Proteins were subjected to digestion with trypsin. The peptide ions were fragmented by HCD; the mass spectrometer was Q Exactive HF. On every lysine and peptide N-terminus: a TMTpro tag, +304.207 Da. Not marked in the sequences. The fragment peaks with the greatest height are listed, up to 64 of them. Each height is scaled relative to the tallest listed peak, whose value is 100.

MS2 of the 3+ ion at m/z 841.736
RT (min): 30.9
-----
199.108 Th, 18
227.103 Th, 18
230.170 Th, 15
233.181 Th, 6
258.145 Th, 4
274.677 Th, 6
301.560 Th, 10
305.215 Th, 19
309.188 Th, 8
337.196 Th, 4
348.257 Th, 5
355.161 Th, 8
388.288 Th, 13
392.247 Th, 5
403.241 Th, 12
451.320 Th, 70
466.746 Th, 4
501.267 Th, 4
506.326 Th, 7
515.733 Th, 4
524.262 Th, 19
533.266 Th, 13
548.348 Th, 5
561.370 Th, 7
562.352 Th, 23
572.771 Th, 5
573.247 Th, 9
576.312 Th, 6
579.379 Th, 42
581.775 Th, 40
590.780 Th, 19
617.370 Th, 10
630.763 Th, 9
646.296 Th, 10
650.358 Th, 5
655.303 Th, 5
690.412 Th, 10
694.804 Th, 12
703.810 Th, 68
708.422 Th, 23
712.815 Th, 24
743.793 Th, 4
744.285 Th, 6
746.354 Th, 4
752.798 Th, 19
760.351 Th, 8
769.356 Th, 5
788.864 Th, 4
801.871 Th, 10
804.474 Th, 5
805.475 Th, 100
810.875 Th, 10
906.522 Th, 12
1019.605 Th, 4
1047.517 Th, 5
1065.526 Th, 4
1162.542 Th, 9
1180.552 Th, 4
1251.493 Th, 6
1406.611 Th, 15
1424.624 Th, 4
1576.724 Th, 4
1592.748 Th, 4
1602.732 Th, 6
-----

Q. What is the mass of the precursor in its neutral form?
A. It is 2522.186 Da, since (m/z − 1.00728) × 3 gives that value.

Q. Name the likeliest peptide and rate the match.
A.
* SRS[Phospho]SNNDDEDLTPEQK, 95%

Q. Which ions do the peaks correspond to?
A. 199.11: internal TP | 227.10: internal PE | 274.68: b2++ | 305.22: intact tag | 309.19: b3-H3PO4++ | 355.16: internal PEQ | 392.25: b1 | 403.24: y4++ | 451.32: y1 | 466.75: b6-H3PO4++ | 515.73: b6++ | 524.26: b7-H3PO4++ | 548.35: b2 | 561.37: y2-H2O | 562.35: y2-NH3 | 573.25: b7++ | 579.38: y2 | 581.78: b8-H3PO4++ | 617.37: b3-H3PO4 | 630.76: b8++ | 646.30: b9-H3PO4++ | 690.41: y3-H2O | 703.81: b10-H3PO4++ | 708.42: y3 | 743.79: b10-H2O++ | 744.29: b10-NH3++ | 752.80: b10++ | 760.35: b11-H3PO4++ | 805.48: y4 | 810.88: b12-H3PO4++ | 906.52: y5 | 1019.61: y6 | 1047.52: b7-H3PO4 | 1162.54: b8-H3PO4 | 1406.61: b10-H3PO4